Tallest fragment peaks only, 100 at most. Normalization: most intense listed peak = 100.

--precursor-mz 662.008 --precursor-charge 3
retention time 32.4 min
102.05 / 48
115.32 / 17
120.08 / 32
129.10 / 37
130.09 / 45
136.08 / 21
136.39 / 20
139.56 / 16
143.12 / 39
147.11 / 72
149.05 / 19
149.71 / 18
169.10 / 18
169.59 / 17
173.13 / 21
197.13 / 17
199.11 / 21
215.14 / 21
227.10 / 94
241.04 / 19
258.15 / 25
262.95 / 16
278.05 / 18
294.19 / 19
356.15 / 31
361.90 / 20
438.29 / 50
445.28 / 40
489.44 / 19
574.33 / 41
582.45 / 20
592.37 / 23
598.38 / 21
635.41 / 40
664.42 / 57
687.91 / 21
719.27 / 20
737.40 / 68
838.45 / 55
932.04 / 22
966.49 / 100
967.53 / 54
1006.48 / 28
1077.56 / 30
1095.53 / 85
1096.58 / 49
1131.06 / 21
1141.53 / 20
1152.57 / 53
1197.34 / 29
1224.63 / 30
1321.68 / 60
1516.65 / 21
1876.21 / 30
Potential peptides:
  APRLPQPEEGATYEGIQK (0.65)
  APRIPQPEEGATYEGIQK (0.25)
These differ only by I and L, which have the same mass.
Precursor neutral mass: 1983.002 Da
Labelled peaks, taking the likeliest candidate:
  147.11 y1
  445.28 y4
  574.33 y5
  737.40 y6
  966.49 y9
  1095.53 y10
  169.10 b2
  438.29 b4
  129.10 y1-H2O
  130.09 y1-NH3
  258.15 y2-NH3
  356.15 int. PEE
  102.05 immonium E
  136.08 immonium Y

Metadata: The sample comes from Homo sapiens. Proteolysis was carried out with trypsin. Method used for fragmentation: HCD.